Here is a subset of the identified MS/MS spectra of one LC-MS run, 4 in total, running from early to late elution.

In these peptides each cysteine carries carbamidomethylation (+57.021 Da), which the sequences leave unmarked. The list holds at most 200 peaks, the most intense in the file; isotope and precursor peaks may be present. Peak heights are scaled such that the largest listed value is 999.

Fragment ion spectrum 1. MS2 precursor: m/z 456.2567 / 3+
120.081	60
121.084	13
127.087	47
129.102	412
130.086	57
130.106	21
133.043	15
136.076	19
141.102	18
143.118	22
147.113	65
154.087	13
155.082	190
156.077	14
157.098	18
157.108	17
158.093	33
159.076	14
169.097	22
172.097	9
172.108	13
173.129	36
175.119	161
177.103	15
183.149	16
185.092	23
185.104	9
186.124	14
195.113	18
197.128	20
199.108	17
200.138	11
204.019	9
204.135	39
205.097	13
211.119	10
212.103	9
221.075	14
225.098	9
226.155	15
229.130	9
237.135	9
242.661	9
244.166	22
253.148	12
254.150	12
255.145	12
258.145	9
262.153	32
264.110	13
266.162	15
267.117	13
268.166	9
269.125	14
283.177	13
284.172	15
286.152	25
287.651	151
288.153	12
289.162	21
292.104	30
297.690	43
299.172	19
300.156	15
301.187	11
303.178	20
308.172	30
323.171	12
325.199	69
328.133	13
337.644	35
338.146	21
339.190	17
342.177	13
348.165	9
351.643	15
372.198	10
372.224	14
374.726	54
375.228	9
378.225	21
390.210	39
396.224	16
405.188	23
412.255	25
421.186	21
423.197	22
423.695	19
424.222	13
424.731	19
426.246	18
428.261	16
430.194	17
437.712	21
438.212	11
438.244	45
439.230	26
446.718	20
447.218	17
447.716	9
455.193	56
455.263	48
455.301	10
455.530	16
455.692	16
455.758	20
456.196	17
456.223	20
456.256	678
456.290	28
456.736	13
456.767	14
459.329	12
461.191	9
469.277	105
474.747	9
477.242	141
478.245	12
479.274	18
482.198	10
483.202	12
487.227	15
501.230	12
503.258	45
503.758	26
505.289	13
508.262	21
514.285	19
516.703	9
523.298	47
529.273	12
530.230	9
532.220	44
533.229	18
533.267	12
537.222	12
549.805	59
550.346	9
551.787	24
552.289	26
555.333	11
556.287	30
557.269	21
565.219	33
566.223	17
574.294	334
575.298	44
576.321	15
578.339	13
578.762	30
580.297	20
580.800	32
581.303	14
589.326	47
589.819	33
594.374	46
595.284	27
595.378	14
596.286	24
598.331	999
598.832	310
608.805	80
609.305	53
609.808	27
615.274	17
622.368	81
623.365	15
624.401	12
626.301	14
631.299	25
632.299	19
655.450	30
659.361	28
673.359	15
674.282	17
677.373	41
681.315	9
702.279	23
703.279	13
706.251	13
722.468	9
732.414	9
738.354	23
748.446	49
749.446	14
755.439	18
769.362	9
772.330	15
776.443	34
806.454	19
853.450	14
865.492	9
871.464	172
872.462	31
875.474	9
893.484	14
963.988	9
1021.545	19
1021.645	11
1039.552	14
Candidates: {"(carb)-KPARPTVPSSQR": "99%"}
Explained intensity: 51%
Protein match: Coiled-coil and C2 domain-containing protein 1B (CC2D1B, Q5T0F9)
Observed mass: 1365.748 Da
Stretches of unproven order: P5-T6
Matched peaks: {"141.102": "int PA-CO", "157.098": "int PS-CO", "157.108": "y1-H2O", "158.093": "y1-NH3", "169.097": "int PA", "172.108": "b1", "175.119": "y1", "185.092": "int PS", "197.128": "int VP", "199.108": "int PT", "286.152": "y2-NH3", "287.651": "y5++", "288.153": "y5++ isotope", "303.178": "y2", "323.171": "b3-NH3", "325.199": "int PAR", "339.190": "b6-NH3++", "372.198": "y3-H2O", "390.210": "y3", "426.246": "int ARPT", "456.256": "prec+++", "477.242": "y4", "478.245": "y4 isotope", "479.274": "b4-NH3", "514.285": "y9++", "523.298": "int PARPT", "549.805": "y10++", "556.287": "y5-H2O", "557.269": "y5-NH3", "574.294": "y5", "575.298": "y5 isotope", "576.321": "b5-NH3", "589.326": "y11-H2O++", "589.819": "y11-NH3++", "598.331": "y11++", "598.832": "y11++ isotope", "622.368": "int PARPTV", "623.365": "int PARPTV isotope", "673.359": "y6", "677.373": "b6-NH3", "776.443": "b7-NH3", "853.450": "y8-H2O", "871.464": "y8", "872.462": "y8 isotope"}

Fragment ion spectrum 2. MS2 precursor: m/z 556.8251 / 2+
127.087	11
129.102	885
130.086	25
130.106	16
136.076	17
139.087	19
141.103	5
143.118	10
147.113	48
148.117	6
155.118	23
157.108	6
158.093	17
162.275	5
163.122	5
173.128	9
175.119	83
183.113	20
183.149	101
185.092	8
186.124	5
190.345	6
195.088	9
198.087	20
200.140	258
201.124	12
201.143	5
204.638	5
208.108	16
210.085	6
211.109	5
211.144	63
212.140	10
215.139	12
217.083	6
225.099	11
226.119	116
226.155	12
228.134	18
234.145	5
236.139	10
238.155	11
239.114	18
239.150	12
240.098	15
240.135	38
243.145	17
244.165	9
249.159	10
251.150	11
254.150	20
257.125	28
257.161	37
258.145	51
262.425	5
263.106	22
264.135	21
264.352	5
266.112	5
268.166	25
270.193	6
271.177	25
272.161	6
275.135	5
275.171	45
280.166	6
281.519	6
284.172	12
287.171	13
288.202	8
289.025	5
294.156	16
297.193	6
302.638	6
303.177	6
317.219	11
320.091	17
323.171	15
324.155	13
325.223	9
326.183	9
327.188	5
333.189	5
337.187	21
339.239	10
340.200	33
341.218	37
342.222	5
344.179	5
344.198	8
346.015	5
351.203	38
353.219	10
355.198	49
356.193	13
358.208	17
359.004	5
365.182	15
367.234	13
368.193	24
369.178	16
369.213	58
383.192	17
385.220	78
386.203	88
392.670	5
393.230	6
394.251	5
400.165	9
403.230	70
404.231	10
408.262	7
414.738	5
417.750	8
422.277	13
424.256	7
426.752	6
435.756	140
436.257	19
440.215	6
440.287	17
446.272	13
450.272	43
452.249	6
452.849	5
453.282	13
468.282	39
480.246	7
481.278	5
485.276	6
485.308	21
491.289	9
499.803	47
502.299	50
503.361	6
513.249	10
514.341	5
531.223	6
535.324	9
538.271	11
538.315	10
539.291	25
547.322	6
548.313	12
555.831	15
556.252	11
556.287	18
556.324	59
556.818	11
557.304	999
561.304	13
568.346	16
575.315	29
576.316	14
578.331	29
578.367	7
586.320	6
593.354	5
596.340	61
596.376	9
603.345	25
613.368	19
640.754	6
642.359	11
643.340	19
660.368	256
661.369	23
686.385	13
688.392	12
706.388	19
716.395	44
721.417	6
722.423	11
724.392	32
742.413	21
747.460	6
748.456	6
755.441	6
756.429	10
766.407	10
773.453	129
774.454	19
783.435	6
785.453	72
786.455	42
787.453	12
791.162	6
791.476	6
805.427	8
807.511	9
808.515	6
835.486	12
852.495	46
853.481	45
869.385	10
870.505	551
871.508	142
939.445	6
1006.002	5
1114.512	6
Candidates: {"(carb)-AKPLGTVQQK": "99%"}
Explained intensity: 49%
Protein match: HEAT repeat-containing protein 1 (HEATR1, Q9H583)
Observed mass: 1111.636 Da
Stretches of unproven order: none
Matched peaks: {"129.102": "y1-H2O", "130.086": "y1-NH3", "130.106": "y1-H2O isotope", "147.113": "y1", "148.117": "y1 isotope", "226.119": "b2-NH3", "243.145": "b2", "254.150": "int LGT-H2O", "257.161": "y2-H2O", "258.145": "y2-NH3", "268.166": "int PLG", "272.161": "int LGT", "275.171": "y2", "323.171": "b3-NH3", "339.239": "int KPL", "340.200": "b3", "356.193": "int VQQ", "369.213": "int PLGT", "385.220": "y3-H2O", "386.203": "y3-NH3", "403.230": "y3", "404.231": "y3 isotope", "426.752": "y8-H2O++", "435.756": "y8++", "436.257": "y8++ isotope", "453.282": "b4", "468.282": "int PLGTV", "485.276": "y4-NH3", "491.289": "y9-NH3++", "499.803": "y9++", "502.299": "y4", "548.313": "prec-NH3++", "586.320": "y5-NH3", "596.340": "int PLGTVQ", "603.345": "y5", "642.359": "y6-H2O", "643.340": "y6-NH3", "660.368": "y6", "661.369": "y6 isotope", "755.441": "y7-H2O", "756.429": "y7-NH3", "773.453": "y7", "774.454": "y7 isotope", "852.495": "y8-H2O", "853.481": "y8-NH3", "870.505": "y8", "871.508": "y8 isotope"}

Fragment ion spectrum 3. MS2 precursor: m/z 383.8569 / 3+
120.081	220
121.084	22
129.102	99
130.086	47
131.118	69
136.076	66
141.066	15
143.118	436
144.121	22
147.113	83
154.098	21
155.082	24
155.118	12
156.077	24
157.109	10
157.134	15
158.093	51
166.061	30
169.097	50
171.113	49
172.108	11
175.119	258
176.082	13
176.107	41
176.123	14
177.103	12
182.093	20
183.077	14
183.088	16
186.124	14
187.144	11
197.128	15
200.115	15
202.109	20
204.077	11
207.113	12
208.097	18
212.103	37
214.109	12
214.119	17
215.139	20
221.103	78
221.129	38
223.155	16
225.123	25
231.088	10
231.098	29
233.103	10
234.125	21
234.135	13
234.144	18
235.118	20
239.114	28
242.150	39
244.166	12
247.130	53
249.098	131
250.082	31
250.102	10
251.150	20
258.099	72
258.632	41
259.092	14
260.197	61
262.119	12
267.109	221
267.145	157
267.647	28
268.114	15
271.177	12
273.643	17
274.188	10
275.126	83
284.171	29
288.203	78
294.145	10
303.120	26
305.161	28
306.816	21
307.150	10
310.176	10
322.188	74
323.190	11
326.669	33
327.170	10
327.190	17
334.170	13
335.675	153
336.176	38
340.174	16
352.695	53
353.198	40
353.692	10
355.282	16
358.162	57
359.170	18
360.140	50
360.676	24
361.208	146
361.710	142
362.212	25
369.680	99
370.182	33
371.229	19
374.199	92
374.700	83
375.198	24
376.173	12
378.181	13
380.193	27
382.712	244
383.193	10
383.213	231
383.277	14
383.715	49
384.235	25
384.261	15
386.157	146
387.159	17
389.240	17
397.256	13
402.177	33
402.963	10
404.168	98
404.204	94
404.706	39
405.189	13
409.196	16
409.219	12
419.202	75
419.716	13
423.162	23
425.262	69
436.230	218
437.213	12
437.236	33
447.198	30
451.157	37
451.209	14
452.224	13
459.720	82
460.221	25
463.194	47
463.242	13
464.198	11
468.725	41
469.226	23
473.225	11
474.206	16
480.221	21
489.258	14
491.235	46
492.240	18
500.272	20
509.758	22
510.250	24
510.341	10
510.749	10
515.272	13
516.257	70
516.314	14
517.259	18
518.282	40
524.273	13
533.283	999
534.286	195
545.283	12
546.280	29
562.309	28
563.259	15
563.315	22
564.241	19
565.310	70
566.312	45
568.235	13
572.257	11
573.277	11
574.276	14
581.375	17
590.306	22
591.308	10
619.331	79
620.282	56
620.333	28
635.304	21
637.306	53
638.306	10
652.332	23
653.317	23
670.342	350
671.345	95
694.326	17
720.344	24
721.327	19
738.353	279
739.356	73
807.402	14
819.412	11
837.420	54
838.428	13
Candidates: {"(carb)-GIEHHPNFR": "99%"}
Explained intensity: 46%
Protein match: Bifunctional UDP-N-acetylglucosamine 2-epimerase/N-acetylmannosamine kinase (GNE, Q9Y223)
Observed mass: 1148.549 Da
Stretches of unproven order: G1-I2
Matched peaks: {"120.081": "imm(F)", "121.084": "imm(F) isotope", "157.109": "y1-H2O", "158.093": "y1-NH3", "175.119": "y1", "176.123": "y1 isotope", "186.124": "a2", "212.103": "int PN", "214.119": "b2", "234.125": "int NF-CO", "235.118": "int HP", "239.114": "int EH-CO", "247.130": "int HH-CO", "249.098": "int EH-H2O", "250.102": "int EH-H2O isotope", "258.632": "y4-NH3++", "262.119": "int NF", "267.109": "int EH", "267.145": "y4++", "267.647": "y4++ isotope", "268.114": "int EH isotope", "275.126": "int HH", "305.161": "y2-NH3", "322.188": "y2", "323.190": "y2 isotope", "335.675": "y5++", "336.176": "y5++ isotope", "359.170": "int PNF", "378.181": "prec-NH3+++", "380.193": "int IEH", "386.157": "int EHH-H2O", "387.159": "int EHH-H2O isotope", "404.168": "int EHH", "404.204": "y6++", "404.706": "y6++ isotope", "419.202": "y3-NH3", "436.230": "y3", "437.236": "y3 isotope", "452.224": "a4", "459.720": "y7-H2O++", "460.221": "y7-H2O++ isotope", "468.725": "y7++", "469.226": "y7++ isotope", "480.221": "b4", "515.272": "y4-H2O", "516.257": "y4-NH3", "517.259": "y4-NH3 isotope", "533.283": "y4", "534.286": "y4 isotope", "653.317": "y5-NH3", "670.342": "y5", "671.345": "y5 isotope", "807.402": "y6"}

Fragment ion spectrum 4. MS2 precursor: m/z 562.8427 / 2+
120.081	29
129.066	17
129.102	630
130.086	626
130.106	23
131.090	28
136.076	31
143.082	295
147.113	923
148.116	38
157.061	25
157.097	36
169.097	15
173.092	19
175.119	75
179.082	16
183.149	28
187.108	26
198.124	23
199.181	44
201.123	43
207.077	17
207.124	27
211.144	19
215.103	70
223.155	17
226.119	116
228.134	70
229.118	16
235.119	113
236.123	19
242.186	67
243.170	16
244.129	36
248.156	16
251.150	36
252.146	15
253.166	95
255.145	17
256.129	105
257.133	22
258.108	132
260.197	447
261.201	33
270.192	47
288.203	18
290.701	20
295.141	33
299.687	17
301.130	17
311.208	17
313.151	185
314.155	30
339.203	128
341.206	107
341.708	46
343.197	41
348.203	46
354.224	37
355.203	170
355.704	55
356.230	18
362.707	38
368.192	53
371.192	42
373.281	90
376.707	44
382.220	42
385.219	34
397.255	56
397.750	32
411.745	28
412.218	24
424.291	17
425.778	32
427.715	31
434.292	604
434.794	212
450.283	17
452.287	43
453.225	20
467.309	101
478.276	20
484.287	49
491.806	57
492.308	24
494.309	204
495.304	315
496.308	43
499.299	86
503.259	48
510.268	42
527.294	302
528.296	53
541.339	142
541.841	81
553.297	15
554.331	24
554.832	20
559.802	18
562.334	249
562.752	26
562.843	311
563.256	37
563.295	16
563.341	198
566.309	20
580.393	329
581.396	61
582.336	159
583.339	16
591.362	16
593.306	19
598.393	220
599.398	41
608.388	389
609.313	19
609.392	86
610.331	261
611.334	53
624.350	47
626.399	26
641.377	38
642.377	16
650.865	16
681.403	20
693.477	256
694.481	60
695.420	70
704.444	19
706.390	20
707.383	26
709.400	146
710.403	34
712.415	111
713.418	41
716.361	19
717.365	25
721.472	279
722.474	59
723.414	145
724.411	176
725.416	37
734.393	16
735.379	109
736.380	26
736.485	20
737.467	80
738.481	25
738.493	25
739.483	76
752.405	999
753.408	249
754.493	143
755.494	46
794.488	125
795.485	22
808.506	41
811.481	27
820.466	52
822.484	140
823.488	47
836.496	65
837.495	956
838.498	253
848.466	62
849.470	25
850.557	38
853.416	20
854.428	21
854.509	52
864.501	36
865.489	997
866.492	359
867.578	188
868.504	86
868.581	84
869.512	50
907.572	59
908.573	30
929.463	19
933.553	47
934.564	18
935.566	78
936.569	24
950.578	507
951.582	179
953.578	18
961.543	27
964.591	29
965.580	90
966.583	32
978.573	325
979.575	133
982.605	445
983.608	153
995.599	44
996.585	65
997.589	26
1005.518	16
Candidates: {"(carb)-VDIRPQLLK": "99%"}
Explained intensity: 65%
Protein match: Heterochromatin protein 1-binding protein 3 (HP1BP3, Q5SSJ5)
Observed mass: 1123.671 Da
Stretches of unproven order: none
Matched peaks: {"129.102": "y1-H2O", "130.086": "y1-NH3", "130.106": "y1-H2O isotope", "131.090": "y1-NH3 isotope", "143.082": "b1", "147.113": "y1", "148.116": "y1 isotope", "198.124": "int PQ-CO", "201.123": "int DI-CO", "226.119": "int PQ", "229.118": "int DI", "242.186": "y2-H2O", "243.170": "y2-NH3", "255.145": "b4-H2O++", "258.108": "b2", "260.197": "y2", "261.201": "y2 isotope", "270.192": "int IR", "339.203": "int PQL", "343.197": "a3", "368.192": "b6-NH3++", "371.192": "b3", "373.281": "y3", "376.707": "b6++", "382.220": "int RPQ", "385.219": "int DIR", "425.778": "y7-NH3++", "434.292": "y7++", "434.794": "y7++ isotope", "452.287": "int PQLL", "491.806": "y8++", "492.308": "y8++ isotope", "495.304": "int IRPQ", "496.308": "int IRPQ isotope", "499.299": "a4", "510.268": "b4-NH3", "527.294": "b4", "528.296": "b4 isotope", "554.331": "prec-NH3++", "554.832": "prec-NH3++ isotope", "562.843": "prec++", "563.341": "prec++ isotope", "598.393": "y5", "599.398": "y5 isotope", "624.350": "b5", "724.411": "a6", "725.416": "a6 isotope", "734.393": "b6-H2O", "735.379": "b6-NH3", "736.380": "b6-NH3 isotope", "737.467": "y6-NH3", "752.405": "b6", "753.408": "b6 isotope", "754.493": "y6", "755.494": "y6 isotope", "837.495": "a7", "838.498": "a7 isotope", "848.466": "b7-NH3", "849.470": "b7-NH3 isotope", "850.557": "y7-NH3", "865.489": "b7", "866.492": "b7 isotope", "867.578": "y7", "868.581": "y7 isotope", "950.578": "a8", "951.582": "a8 isotope", "961.543": "b8-NH3", "964.591": "y8-H2O", "965.580": "y8-NH3", "966.583": "y8-NH3 isotope", "978.573": "b8", "979.575": "b8 isotope", "982.605": "y8", "983.608": "y8 isotope"}

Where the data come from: In terms of species, the sample is from Homo sapiens. Experimental condition: clinical group: histologically normal; time: adult; material: CD4+ T cells; extract: basic reversed-phase peptide fractionation; method: basic reversed-phase fractionation, LTQ Orbitrap Elite; fraction: 20. Protease: trypsin. The fragments were produced by HCD.